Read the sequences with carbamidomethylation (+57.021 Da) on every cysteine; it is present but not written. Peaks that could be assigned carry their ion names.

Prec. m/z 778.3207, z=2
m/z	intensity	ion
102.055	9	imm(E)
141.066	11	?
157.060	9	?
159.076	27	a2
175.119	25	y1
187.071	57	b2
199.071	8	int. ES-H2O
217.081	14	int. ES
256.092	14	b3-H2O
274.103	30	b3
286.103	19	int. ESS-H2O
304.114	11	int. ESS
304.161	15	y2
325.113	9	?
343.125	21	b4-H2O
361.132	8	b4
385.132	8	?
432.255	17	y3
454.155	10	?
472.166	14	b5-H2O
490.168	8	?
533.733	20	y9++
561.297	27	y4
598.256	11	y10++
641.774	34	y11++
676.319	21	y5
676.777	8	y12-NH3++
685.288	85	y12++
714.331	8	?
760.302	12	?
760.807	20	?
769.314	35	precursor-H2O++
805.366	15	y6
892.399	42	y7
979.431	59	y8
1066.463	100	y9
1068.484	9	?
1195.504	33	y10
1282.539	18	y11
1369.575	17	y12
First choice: GESSESSSEDEKER
Conf.: 99%
Modified residues: none | Calculated monoisotopic mass: 1554.6282 Da | Intensity explained: 89% | Backbone bonds with an ion: 12 of 13 | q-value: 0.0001 | Protein: DUF1995 domain-containing protein (AXG93_4085s1120, A0A176WJB0) | Position in protein: 104-117 | Species: Marchantia polymorpha | Measured neutral mass: 1554.627 Da | Order taken from the database: G1-E2

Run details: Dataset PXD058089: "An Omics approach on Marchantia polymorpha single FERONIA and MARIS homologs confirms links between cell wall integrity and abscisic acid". The sample under study is from Marchantia polymorpha. Digest: trypsin. The measurements used Q Exactive Plus as the mass spectrometer and HCD for fragmentation.